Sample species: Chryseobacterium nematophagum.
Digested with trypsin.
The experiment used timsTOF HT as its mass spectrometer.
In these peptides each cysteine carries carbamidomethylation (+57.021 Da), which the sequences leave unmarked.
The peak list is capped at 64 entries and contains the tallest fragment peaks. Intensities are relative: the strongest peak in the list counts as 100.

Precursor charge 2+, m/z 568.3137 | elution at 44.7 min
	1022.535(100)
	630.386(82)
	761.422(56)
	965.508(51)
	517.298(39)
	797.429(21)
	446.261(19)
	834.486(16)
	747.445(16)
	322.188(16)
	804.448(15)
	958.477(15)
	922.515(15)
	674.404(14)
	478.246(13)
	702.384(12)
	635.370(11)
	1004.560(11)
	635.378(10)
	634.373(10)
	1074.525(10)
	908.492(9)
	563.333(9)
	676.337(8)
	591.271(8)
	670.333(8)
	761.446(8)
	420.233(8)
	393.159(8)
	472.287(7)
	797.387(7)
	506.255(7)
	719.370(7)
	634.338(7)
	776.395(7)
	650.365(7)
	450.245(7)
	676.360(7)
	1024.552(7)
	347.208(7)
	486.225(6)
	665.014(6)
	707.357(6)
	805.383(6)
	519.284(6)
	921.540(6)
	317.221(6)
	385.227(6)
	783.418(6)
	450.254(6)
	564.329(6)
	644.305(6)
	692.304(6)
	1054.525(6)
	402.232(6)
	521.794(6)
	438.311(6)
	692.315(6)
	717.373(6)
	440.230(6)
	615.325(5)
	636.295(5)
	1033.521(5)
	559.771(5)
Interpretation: IGGFMIAEVAK (prob. 99%)
Modified residues: none
Formula: C52H86N12O14S
Theoretical neutral mass: 1134.6107 Da
Precursor error: +1.9 ppm
Matched intensity: 45%
Cleavages seen: 8 of 10
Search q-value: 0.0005
Stretches of unproven order: V9-K11
Ions assigned:
mz,ion
1022.54,y10
630.39,y6
761.42,y7
965.51,y9
517.30,y5
446.26,y4
908.49,y8
393.16,GGFM internal
317.22,y3